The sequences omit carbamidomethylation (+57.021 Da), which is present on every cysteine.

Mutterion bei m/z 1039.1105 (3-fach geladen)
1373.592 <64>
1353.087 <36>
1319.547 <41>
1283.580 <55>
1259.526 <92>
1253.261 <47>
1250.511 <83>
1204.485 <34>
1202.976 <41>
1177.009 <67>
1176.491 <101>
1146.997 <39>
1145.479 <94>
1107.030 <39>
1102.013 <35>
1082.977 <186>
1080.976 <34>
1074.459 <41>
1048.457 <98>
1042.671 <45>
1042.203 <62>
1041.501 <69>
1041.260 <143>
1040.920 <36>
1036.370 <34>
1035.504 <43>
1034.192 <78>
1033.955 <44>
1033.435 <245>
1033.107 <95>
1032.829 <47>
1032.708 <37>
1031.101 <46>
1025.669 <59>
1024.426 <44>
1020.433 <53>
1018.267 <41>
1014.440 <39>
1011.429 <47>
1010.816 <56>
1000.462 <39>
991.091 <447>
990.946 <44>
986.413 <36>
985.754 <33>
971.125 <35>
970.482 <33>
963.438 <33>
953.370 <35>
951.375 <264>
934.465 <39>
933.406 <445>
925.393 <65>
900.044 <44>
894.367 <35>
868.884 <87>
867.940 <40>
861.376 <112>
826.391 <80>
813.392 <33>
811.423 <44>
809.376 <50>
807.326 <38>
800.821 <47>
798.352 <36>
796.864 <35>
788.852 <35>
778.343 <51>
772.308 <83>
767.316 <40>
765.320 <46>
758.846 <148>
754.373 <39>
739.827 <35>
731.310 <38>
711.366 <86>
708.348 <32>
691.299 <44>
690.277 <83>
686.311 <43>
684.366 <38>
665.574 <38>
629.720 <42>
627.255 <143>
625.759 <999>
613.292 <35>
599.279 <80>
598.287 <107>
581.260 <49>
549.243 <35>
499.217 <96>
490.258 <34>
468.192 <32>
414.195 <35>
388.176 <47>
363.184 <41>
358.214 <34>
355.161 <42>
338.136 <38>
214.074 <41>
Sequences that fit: {"GSPEQVIDGWHYFGYEPMAGETDADMGR": "90%"}
Chemical formula: C136H191N35O46S2; Precursor mass error: -0.9 ppm; Intensity explained: 54%; Bonds covered: 14 of 27; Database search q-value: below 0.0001; Residues the ladder does not order: G1-S2, P3-Q5, G9-F13, G14-Y15, P17-A19, T22-D23, M26-R28
Marked peaks:
625.759 y12++
991.091 y26+++
933.406 b16++
951.375 y9
1033.435 parent-NH3+++
1082.977 b19++
758.846 b13++
598.287 b6
499.217 b5
1033.107 parent-H2O+++
1145.479 y20++
1259.526 y22++
868.884 b15++
711.366 b7
1250.511 y12
690.277 y13++
826.391 b8
778.343 b14-H2O++
809.376 b8-NH3
581.260 b6-NH3
765.320 y7
355.161 int PEQ
1202.976 y21++
1319.547 b24++
363.184 y3
1074.459 b19-NH3++
549.243 y5
894.367 y8

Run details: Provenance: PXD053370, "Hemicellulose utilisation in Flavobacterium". The specimen is from Flavobacterium sp. F52. The sample: strain: DSM2064 (UW101); material: whole cells; medium: minimal A medium with xyloglucan. Digest: trypsin. Source instrument: Orbitrap Fusion.